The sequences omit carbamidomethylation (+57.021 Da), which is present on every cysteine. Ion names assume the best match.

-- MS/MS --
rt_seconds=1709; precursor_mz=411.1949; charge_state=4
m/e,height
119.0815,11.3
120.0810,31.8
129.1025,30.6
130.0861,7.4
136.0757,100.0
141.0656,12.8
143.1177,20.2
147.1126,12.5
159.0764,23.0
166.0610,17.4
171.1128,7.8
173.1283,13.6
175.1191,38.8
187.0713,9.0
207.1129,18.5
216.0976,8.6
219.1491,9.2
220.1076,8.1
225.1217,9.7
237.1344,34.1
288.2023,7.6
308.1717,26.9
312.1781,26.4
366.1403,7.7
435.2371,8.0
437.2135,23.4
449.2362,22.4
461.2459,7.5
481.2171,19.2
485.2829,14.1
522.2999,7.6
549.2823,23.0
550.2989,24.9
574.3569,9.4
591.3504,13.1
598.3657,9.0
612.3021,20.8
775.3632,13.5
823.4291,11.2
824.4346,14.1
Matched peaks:
- 175.1191: y1
- 312.1781: y2
- 449.2362: y3
- 225.1217: y3++
- 612.3021: y4
- 775.3632: y5
- 481.2171: y7++
- 237.1344: b2
- 308.1717: b3
- 437.2135: b4
- 550.2989: b5
- 522.2999: a5
- 159.0764: int GE-CO
- 187.0713: int GE
- 136.0757: Imm-Y
Proposed sequence: VHAELMGEYYHHR
Probability: 99%
Lower-ranked matches: none
PTMs: none
Chemical formula: C73H104N22O20S
Calculated mass: 1640.7518 Da
Precursor error: -0.8 ppm
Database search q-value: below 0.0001
Precursor neutral mass: 1640.750 Da
Residues the ladder does not order: V1-H2, G7-E8

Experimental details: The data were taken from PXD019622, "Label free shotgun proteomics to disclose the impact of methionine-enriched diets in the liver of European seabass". This one is from Dicentrarchus labrax. Recorded for this sample: material: liver; time: 85 days of feeding. Digestion protease: trypsin. The experiment used Q Exactive as its mass spectrometer.